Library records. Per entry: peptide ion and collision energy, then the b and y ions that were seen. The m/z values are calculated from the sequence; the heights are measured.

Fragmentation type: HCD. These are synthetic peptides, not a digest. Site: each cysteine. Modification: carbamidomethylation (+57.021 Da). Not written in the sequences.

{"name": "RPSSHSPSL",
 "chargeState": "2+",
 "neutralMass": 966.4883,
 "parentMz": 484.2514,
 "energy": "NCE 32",
 "peakList": {"110.071": [0.020, "Imm-H"], "132.102": [0.020, "y1"], "219.134": [0.180, "y2"], "254.161": [0.030, "b2"], "283.146": [0.190, "b5++"], "316.187": [0.780, "y3"], "326.662": [0.380, "b6++"], "375.188": [0.170, "b7++"], "403.219": [0.100, "y4"], "418.704": [0.320, "b8++"], "428.225": [0.090, "b4"], "540.278": [0.020, "y5"], "565.284": [0.390, "b5"], "652.316": [1.000, "b6"], "811.394": [0.020, "y8"], "836.401": [0.040, "b8"]}}

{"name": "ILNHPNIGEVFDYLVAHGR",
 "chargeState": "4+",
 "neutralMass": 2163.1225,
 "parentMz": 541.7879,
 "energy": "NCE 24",
 "peakList": {"147.417": [0.030, "y4+++"], "175.119": [0.020, "y1"], "185.103": [0.020, "y3++"], "220.622": [0.030, "y4++"], "227.175": [0.190, "b2"], "232.140": [0.050, "y2"], "270.156": [0.060, "y5++"], "326.698": [0.060, "y6++"], "345.190": [0.080, "b6++"], "359.854": [0.060, "y9+++"], "369.199": [0.120, "y3"], "392.877": [0.060, "y10+++"], "401.732": [0.050, "b7++"], "408.230": [0.150, "y7++"], "430.243": [0.040, "b8++"], "440.236": [0.340, "y4"], "465.743": [0.190, "y8++"], "478.277": [0.080, "b4"], "492.593": [0.020, "y13+++"], "494.764": [0.150, "b9++"], "539.277": [0.590, "y9++"], "544.298": [0.090, "b10++"], "562.958": [0.140, "y15+++"], "588.812": [0.360, "y10++"], "608.644": [0.090, "y16+++"], "646.659": [0.900, "y17+++"], "652.389": [0.140, "y6"], "653.333": [0.180, "y11++"], "675.346": [0.200, "b12++"], "681.844": [0.460, "y12++"], "684.353": [1.000, "y18+++"], "689.373": [0.220, "b6"], "738.386": [0.030, "y13++"], "756.878": [0.070, "b13++"], "802.457": [0.070, "b7"], "815.452": [0.070, "y7"], "843.934": [0.280, "y15++"], "859.478": [0.050, "b8"], "912.463": [0.020, "y16++"], "930.479": [0.080, "y8"], "988.521": [0.240, "b9"], "1077.548": [0.030, "y9"], "1087.589": [0.070, "b10"], "1349.685": [0.030, "b12"]}}

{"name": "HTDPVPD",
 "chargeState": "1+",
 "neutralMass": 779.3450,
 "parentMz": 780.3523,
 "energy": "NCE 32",
 "peakList": {"231.098": [0.760, "y2"], "239.114": [0.480, "b2"], "330.166": [0.030, "y3"], "354.141": [0.850, "b3"], "427.219": [0.080, "y4"], "451.194": [0.110, "b4"], "542.246": [0.060, "y5"], "550.262": [1.000, "b5"], "647.315": [0.020, "b6"]}}

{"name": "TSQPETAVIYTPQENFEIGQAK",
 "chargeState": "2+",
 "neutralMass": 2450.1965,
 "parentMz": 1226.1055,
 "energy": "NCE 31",
 "peakList": {"147.113": [0.020, "y1"], "189.087": [0.010, "b2"], "218.150": [0.070, "y2"], "317.146": [0.090, "b3"], "346.208": [0.020, "y3"], "403.230": [0.310, "y4"], "414.198": [0.020, "b4"], "516.314": [0.210, "y5"], "543.241": [0.060, "b5"], "630.815": [0.020, "y11++"], "644.289": [0.070, "b6"], "645.357": [0.140, "y6"], "715.326": [0.200, "b7"], "792.425": [0.100, "y7"], "814.394": [0.280, "b8"], "906.468": [0.130, "y8"], "927.478": [0.100, "b9"], "1035.510": [0.090, "y9"], "1068.036": [0.040, "y19++"], "1090.542": [0.040, "b10"], "1163.569": [0.030, "y10"], "1191.589": [0.020, "b11"], "1260.622": [1.000, "y11"], "1361.670": [0.490, "y12"], "1524.733": [0.580, "y13"], "1637.817": [0.400, "y14"], "1736.885": [0.150, "y15"], "1807.922": [0.060, "y16"], "1908.970": [0.030, "y17"]}}

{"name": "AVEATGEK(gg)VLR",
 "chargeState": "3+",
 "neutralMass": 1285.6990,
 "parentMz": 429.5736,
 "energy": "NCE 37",
 "peakList": {"171.113": [0.350, "b2"], "175.119": [0.620, "y1"], "288.203": [0.530, "y2"], "300.155": [0.050, "b3"], "315.208": [0.050, "y4++"], "379.730": [0.150, "y5++"], "387.271": [0.650, "y3"], "408.240": [0.070, "y6++"], "458.764": [0.090, "y7++"], "494.283": [0.010, "y8++"], "629.409": [0.600, "y4"], "758.452": [0.410, "y5"], "815.473": [1.000, "y6"], "916.521": [0.610, "y7"], "987.558": [0.180, "y8"], "1116.601": [0.030, "y9"]}}